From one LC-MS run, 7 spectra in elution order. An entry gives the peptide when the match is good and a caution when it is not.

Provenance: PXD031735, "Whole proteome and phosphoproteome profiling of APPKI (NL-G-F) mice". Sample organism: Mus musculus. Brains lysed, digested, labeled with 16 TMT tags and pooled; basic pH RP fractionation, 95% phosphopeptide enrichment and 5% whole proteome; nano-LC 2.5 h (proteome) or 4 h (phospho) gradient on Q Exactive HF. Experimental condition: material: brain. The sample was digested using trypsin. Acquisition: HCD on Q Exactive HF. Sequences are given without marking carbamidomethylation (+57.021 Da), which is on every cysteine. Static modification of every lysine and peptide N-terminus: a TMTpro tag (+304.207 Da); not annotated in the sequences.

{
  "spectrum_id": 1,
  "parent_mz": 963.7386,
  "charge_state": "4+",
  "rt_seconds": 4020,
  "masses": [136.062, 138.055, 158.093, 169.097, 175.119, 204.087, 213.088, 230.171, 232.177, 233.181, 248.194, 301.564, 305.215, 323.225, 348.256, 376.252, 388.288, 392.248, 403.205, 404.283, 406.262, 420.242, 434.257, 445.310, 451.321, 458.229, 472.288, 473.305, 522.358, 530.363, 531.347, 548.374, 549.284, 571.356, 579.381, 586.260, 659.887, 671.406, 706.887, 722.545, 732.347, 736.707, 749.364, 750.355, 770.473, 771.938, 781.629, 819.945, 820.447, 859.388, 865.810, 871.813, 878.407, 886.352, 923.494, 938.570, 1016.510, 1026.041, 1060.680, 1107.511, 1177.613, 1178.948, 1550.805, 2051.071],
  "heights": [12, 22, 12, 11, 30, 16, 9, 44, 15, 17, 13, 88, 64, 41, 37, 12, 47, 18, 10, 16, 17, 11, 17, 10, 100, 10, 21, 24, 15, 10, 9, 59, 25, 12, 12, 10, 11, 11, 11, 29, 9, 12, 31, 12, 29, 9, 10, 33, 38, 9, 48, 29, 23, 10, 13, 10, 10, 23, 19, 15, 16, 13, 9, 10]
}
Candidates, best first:
1. EDAEEQTVKPGPEEAM(+15.99)S(+79.97)EEGKVPLSR with an M+1 precursor: probable
Elemental formula: C142[13C]21H268N35[15N]6O60PS; Calculated monoisotopic mass: 3849.9165 Da; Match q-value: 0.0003
Explained peaks: 175.119 -> y1, 472.288 -> y4, 571.356 -> y5, 1060.680 -> y7, 659.887 -> y9^2, 434.257 -> b1, 549.284 -> b2, 749.364 -> b4, 878.407 -> b5, 1107.511 -> b7, 819.945 -> b9^2, 158.093 -> y1-NH3, 406.262 -> a1, 305.215 -> cleaved tag, 820.447 -> b9^2 M+1

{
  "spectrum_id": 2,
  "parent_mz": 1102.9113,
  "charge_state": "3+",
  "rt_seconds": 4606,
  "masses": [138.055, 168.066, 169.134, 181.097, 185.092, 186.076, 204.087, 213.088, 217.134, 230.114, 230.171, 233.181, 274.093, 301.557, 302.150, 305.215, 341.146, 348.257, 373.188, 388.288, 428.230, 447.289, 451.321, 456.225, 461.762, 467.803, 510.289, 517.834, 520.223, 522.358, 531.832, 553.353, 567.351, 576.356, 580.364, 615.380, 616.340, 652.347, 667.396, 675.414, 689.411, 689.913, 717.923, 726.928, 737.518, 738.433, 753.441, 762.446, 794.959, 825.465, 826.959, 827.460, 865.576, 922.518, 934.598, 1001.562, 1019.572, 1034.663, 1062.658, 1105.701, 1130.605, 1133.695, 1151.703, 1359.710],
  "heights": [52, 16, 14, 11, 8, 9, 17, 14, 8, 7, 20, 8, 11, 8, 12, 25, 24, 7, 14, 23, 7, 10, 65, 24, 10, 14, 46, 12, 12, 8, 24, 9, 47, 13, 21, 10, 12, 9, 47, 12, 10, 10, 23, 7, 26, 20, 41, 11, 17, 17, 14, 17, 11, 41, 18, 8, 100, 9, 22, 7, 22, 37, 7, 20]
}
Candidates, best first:
1. KQS(+79.97)GAAPFGAM(+15.99)PVPDQPPSASEK with an M+1 precursor: secure
Elemental formula: C124[13C]21H233N30[15N]6O46PS; Calculated monoisotopic mass: 3304.6985 Da; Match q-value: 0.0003
Explained peaks: 451.321 -> y1, 580.364 -> y2, 667.396 -> y3, 738.433 -> y4, 825.465 -> y5, 922.518 -> y6, 461.762 -> y6^2, 1019.572 -> y7, 510.289 -> y7^2, 1359.710 -> y10, 737.518 -> b1, 865.576 -> b2, 616.340 -> b6^2, 1001.562 -> y7-H2O, 1130.605 -> y8-NH3, 934.598 -> b3-H3PO4, 467.803 -> b3-H3PO4^2, 1062.658 -> b5-H3PO4, 531.832 -> b5-H3PO4^2, 1133.695 -> b6-H3PO4, 567.351 -> b6-H3PO4^2, 689.411 -> b8-H3PO4^2, 717.923 -> b9-H3PO4^2, 753.441 -> b10-H3PO4^2, 826.959 -> b11-H3PO4^2, 185.092 -> internal PS, 213.088 -> internal PD, 302.150 -> internal PFG, 341.146 -> internal PDQ, 373.188 -> internal APFG, 520.223 -> internal PFGAM(+15.99), 305.215 -> cleaved tag, 689.913 -> b8-H3PO4^2 M+1, 827.460 -> b11-H3PO4^2 M+1

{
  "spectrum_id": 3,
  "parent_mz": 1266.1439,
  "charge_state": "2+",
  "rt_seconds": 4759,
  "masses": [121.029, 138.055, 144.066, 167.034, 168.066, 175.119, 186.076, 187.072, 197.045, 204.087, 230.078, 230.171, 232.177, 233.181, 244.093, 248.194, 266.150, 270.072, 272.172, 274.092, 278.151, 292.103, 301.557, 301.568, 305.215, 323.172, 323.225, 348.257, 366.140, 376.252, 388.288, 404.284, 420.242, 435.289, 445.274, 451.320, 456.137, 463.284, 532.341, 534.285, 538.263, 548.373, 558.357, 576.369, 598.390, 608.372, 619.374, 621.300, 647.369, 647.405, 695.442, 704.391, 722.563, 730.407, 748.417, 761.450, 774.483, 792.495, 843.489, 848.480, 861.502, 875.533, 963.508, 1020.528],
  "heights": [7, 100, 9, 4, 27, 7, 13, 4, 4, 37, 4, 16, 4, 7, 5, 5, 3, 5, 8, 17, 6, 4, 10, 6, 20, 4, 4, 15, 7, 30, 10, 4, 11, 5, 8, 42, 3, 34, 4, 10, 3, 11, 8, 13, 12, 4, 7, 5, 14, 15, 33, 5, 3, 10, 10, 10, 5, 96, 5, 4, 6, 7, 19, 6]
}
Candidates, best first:
1. ASIANSDGPPAGSQT(+79.97)PPFK with an M+1 precursor: probable
Elemental formula: C96[13C]14H175N24[15N]4O37P; Calculated monoisotopic mass: 2529.2762 Da
Explained peaks: 451.320 -> y1, 598.390 -> y2, 695.442 -> y3, 792.495 -> y4, 376.252 -> b1, 463.284 -> b2, 576.369 -> b3, 647.405 -> b4, 761.450 -> b5, 848.480 -> b6, 963.508 -> b7, 1020.528 -> b8, 774.483 -> y4-H2O, 875.533 -> y5-H3PO4, 445.274 -> b2-H2O, 558.357 -> b3-H2O, 348.257 -> a1, 435.289 -> a2, 548.373 -> a3, 266.150 -> internal PPA, 323.172 -> internal GPPA, 538.263 -> internal PPAGSQ, 305.215 -> cleaved tag

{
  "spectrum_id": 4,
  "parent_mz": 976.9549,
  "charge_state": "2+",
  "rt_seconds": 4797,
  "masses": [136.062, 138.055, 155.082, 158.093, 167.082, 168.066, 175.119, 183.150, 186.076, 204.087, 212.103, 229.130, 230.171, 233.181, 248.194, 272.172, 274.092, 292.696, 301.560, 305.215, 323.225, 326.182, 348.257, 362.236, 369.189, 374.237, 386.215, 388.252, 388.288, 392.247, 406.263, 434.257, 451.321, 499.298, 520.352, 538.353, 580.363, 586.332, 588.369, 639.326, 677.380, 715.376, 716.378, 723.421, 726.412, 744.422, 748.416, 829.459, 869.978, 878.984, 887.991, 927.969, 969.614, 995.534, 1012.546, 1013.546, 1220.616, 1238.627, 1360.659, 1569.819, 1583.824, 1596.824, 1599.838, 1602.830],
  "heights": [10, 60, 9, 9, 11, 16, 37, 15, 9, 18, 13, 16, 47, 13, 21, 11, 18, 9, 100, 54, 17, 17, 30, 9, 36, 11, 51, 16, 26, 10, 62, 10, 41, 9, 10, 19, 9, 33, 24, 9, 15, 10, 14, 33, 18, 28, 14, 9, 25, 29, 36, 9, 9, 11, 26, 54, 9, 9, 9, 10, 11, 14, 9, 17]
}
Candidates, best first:
1. TIS(+79.97)SS(+79.97)PSIESLPGGR with an M+1 precursor: uncertain
2. TISS(+79.97)S(+79.97)PSIESLPGGR with an M+1 precursor: outside chance
3. TIS(+79.97)S(+79.97)SPSIESLPGGR with an M+1 precursor: outside chance
Explained peaks under the best match: 175.119 -> y1, 386.215 -> y4, 499.298 -> y5, 586.332 -> y6, 715.376 -> y7, 1012.546 -> y10, 406.263 -> b1, 158.093 -> y1-NH3, 369.189 -> y4-NH3, 588.369 -> b3-H3PO4, 212.103 -> internal PGG, 305.215 -> cleaved tag, 716.378 -> y7 M+1, 1013.546 -> y10 M+1

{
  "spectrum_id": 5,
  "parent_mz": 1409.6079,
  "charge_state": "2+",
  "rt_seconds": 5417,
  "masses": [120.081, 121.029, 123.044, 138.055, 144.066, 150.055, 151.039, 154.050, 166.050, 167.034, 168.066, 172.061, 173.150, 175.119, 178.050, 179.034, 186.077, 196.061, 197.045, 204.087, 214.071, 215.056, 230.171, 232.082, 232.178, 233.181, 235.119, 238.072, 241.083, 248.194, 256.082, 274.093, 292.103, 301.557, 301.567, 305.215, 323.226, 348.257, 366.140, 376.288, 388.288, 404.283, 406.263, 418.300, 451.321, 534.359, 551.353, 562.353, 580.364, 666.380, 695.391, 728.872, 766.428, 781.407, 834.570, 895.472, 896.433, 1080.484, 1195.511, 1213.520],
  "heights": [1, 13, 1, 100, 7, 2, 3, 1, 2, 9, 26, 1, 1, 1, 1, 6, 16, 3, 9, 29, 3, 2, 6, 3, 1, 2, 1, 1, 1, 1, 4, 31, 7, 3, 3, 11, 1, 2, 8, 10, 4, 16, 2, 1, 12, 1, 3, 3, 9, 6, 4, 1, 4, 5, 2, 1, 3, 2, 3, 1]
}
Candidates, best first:
1. VFDDDS(+79.97)DDIEEEEEADEK with an M+1 precursor: secure
Elemental formula: C102[13C]14H176N21[15N]4O53P; Calculated monoisotopic mass: 2816.1934 Da; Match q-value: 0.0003
Explained peaks: 451.321 -> y1, 580.364 -> y2, 695.391 -> y3, 766.428 -> y4, 895.472 -> y5, 404.283 -> b1, 551.353 -> b2, 666.380 -> b3, 781.407 -> b4, 896.433 -> b5, 562.353 -> y2-H2O, 1080.484 -> b7-H3PO4, 1195.511 -> b8-H3PO4, 376.288 -> a1, 120.081 -> imm(F), 305.215 -> cleaved tag

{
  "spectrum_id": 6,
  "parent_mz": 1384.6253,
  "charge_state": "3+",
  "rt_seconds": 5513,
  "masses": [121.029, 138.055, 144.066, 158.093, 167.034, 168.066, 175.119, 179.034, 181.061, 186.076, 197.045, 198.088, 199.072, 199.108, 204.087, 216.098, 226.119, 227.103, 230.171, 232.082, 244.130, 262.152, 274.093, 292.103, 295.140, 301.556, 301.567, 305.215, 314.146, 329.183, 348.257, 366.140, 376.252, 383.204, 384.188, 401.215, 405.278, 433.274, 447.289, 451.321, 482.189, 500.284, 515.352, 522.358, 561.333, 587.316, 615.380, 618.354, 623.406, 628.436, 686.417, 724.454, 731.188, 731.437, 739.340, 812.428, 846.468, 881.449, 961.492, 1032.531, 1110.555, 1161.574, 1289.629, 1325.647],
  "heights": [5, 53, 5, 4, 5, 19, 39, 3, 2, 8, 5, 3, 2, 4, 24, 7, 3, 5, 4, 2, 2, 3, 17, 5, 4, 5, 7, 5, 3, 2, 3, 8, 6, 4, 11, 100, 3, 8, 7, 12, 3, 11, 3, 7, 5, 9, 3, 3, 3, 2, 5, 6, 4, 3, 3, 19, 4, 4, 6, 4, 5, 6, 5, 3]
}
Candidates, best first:
1. QQGLDDAEQGS(+79.97)LSDDAASVSQIQSQTQS(+79.97)PQSVPER with an M+1 precursor: outside chance
2. QQGLDDAEQGSLSDDAAS(+79.97)VSQIQSQTQS(+79.97)PQSVPER with an M+1 precursor: outside chance
3. QQGLDDAEQGSLS(+79.97)DDAASVSQIQSQTQS(+79.97)PQSVPER with an M+1 precursor: outside chance
4. QQGLDDAEQGSLSDDAASVS(+79.97)QIQSQTQS(+79.97)PQSVPER with an M+1 precursor: outside chance
Explained peaks under the best match: 175.119 -> y1, 401.215 -> y3, 500.284 -> y4, 587.316 -> y5, 812.428 -> y7, 433.274 -> b1, 561.333 -> b2, 618.354 -> b3, 731.437 -> b4, 846.468 -> b5, 961.492 -> b6, 1032.531 -> b7, 1161.574 -> b8, 1289.629 -> b9, 158.093 -> y1-NH3, 383.204 -> y3-H2O, 384.188 -> y3-NH3, 881.449 -> y8-H3PO4, 1110.555 -> y10-H3PO4, 1325.647 -> y12-H3PO4, 405.278 -> a1, 198.088 -> internal SQ-H2O, 199.108 -> internal PE-CO, 216.098 -> internal SQ, 226.119 -> internal PQ, 227.103 -> internal PE, 329.183 -> internal SQI, 305.215 -> cleaved tag

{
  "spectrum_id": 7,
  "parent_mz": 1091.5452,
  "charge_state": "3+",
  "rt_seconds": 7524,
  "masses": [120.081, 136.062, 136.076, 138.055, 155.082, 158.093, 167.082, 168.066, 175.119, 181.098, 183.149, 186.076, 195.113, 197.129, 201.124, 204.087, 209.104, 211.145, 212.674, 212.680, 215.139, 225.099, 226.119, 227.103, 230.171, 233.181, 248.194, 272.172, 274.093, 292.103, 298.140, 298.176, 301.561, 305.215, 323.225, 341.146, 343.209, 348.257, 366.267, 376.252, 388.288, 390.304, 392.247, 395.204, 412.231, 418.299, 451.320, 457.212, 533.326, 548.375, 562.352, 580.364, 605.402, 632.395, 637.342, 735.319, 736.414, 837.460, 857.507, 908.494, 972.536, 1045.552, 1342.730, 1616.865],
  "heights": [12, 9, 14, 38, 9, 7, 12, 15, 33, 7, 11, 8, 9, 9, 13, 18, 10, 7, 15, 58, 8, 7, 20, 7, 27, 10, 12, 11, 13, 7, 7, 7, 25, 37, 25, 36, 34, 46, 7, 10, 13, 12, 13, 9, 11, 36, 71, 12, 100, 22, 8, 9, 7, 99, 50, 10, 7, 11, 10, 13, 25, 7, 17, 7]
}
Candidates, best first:
1. IDVPQDLEDDLTATPLSHATVPQS(+79.97)PAR with an M+2 precursor: secure
Elemental formula: C132[13C]7H226N35[15N]2O51P; Calculated monoisotopic mass: 3269.6142 Da; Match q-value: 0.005
Explained peaks: 175.119 -> y1, 343.209 -> y3, 735.319 -> y6, 418.299 -> b1, 533.326 -> b2, 632.395 -> b3, 857.507 -> b5, 972.536 -> b6, 158.093 -> y1-NH3, 412.231 -> y4-H3PO4, 637.342 -> y6-H3PO4, 736.414 -> y7-H3PO4, 837.460 -> y8-H3PO4, 908.494 -> y9-H3PO4, 1045.552 -> y10-H3PO4, 1342.730 -> y13-H3PO4, 390.304 -> a1, 298.176 -> internal PLS, 341.146 -> internal PQD, 305.215 -> cleaved tag